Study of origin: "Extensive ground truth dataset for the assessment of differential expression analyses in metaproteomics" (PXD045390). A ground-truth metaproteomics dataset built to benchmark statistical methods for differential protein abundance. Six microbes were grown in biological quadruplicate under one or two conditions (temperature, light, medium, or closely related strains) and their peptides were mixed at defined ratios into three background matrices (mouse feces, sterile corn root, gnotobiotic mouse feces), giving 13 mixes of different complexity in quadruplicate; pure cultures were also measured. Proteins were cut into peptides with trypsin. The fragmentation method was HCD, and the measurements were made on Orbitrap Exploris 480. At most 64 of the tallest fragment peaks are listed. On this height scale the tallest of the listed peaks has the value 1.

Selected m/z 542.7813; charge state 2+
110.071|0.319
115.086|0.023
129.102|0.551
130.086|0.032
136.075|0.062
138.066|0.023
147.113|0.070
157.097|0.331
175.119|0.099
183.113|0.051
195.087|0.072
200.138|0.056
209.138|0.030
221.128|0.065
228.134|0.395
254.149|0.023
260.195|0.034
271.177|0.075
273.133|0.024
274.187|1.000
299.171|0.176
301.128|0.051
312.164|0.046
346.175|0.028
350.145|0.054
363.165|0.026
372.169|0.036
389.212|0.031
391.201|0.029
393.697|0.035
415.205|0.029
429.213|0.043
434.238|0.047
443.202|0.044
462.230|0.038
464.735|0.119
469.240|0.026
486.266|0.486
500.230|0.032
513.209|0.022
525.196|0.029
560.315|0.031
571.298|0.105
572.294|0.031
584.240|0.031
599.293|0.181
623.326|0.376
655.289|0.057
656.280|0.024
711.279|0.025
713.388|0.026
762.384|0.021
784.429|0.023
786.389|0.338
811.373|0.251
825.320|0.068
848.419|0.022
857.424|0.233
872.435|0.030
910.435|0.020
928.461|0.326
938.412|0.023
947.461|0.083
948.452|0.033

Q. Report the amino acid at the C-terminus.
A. Arginine, symbol R.

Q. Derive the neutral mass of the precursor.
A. Computed: 1083.548 Da. Method: (m/z − 1.00728) × 2.

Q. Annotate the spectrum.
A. {"y1": 175.119, "y2": 274.187, "y3": 389.212, "y4": 486.266, "y5": 623.326, "y5++": 312.164, "y6": 786.389, "y6++": 393.697, "y7": 857.424, "y7++": 429.213, "y8": 928.461, "y8++": 464.735, "b2": 157.097, "b3": 228.134, "b4": 299.171, "b5": 462.230, "b6": 599.293, "b8": 811.373, "b9": 910.435, "y4-NH3": 469.240, "a2": 129.102, "a3": 200.138, "a4": 271.177, "a5": 434.238, "a6": 571.298, "int YH-CO": 273.133, "int YH": 301.128, "int HPD": 350.145, "int AYH": 372.169, "int AAYH": 443.202, "int YHPD": 513.209, "H immonium": 110.071, "Y immonium": 136.075}

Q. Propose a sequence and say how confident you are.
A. GVAAYHPDVR
Estimated confidence: 0.99
Likely also present: HGQSDWNLK/2 at m/z 542.76, with y1 147.113, b2 195.087, y2 260.195, y4 560.315, b6 711.279, b7 825.320, b8 938.412, y8 947.461